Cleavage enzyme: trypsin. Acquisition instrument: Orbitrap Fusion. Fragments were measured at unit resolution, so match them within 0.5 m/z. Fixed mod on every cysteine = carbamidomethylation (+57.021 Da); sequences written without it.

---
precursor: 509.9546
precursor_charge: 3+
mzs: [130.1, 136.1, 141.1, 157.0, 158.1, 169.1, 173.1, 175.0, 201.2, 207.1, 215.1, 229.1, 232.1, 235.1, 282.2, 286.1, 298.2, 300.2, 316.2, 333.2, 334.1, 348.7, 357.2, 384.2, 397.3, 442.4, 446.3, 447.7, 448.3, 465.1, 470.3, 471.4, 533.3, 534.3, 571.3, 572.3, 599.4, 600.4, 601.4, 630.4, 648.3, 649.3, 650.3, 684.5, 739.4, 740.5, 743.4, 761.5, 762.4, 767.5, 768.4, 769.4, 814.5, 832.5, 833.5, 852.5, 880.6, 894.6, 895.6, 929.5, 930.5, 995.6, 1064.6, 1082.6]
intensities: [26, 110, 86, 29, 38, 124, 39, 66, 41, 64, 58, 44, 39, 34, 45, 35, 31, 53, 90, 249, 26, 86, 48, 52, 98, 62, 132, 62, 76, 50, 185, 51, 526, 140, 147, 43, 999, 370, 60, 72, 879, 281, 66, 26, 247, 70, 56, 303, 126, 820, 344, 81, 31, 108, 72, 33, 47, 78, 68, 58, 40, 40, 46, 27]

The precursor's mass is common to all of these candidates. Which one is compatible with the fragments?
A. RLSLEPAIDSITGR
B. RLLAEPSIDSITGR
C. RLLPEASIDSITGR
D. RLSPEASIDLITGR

The answer is A, RLSLEPAIDSITGR.

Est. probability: 99%
What each peak is: y1+ +R 175.0, y2+ +G 232.1, y3+ +T 333.2, y4+ +I 446.3, y5+ +S 533.3, y6+ +D 648.3, y7+ +I 761.5, y8+ +A 832.5, y9+ +P 929.5, b3+ +RLS 357.2, b4+ +L 470.3, b5+ +E 599.4, b5++ 300.2, b6++ +P 348.7, b7+ +A 767.5, b7++ 384.2, b8+ +I 880.6, b9+ +D 995.6, b10+ +S 1082.6, y2-NH3+ 215.1, y3-NH3+ 316.2, y7-H2O+ 743.4, y8-H2O+ 814.5, b10-H2O+ 1064.6, a4+ 442.4, a5+ 571.3, a7+ 739.4, b4+ M+1 471.4, y5+ M+1 534.3, b5+ M+1 600.4, y6+ M+1 649.3, y7+ M+1 762.4, b7+ M+1 768.4, y8+ M+1 833.5, y9+ M+1 930.5